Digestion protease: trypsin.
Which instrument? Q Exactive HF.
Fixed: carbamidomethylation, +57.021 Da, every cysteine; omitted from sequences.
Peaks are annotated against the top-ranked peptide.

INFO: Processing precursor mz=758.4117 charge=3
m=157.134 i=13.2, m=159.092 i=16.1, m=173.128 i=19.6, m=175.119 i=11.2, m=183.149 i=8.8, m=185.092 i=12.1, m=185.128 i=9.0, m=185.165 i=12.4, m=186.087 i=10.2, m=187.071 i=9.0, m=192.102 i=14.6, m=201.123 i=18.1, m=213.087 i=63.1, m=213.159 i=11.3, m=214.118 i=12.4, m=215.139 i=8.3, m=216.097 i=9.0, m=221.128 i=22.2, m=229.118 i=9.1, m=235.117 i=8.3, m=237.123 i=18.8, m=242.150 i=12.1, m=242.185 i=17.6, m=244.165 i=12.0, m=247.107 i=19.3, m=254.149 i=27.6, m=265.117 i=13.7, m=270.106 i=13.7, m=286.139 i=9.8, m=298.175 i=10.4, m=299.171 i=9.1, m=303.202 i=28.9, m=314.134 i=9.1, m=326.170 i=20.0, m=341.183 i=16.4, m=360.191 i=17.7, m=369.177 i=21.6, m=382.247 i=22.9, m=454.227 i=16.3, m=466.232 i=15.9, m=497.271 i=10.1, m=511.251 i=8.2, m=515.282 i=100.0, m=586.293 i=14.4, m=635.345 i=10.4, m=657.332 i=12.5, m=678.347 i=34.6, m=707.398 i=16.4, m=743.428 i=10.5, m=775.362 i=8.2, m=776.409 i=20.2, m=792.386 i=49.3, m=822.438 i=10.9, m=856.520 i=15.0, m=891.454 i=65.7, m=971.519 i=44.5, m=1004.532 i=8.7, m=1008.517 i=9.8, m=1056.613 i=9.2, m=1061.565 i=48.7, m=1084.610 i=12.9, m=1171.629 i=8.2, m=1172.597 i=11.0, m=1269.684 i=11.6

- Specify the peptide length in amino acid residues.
  It has 21 residues.

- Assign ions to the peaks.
  303.202 y3; 515.282 y5; 678.347 y6; 792.386 y7; 891.454 y8; 1004.532 y9; 1061.565 y10; 265.117 b2; 971.519 b9; 1084.610 b10; 1269.684 b12; 635.345 b12^2; 497.271 y5-18; 775.362 y7-17; 1172.597 y11-17; 247.107 b2-18; 360.191 b3-18; 237.123 a2; 1056.613 a10; 185.092 PD-28 internal; 185.165 IV-28 internal; 186.087 QG internal; 201.123 DI-28 internal; 213.087 PD internal; 213.159 IV internal; 214.118 VN internal; 215.139 TL internal; 229.118 DI internal; 242.150 IQ internal; 242.185 LK internal; 254.149 PGV internal; 270.106 PDG internal; 299.171 IQG internal; 326.170 PDI internal; 369.177 GVPD internal; 382.247 KPGV internal; 454.227 PDIQ internal; 466.232 PGVPD internal; 511.251 PDIQG internal

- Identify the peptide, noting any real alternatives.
  YTLKPGVPDIQGIVNYPDGVK (0.99)

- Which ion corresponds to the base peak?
  m/z 515.282 is due to y5, that is, the last 5 residues (PDGVK), charge 1+.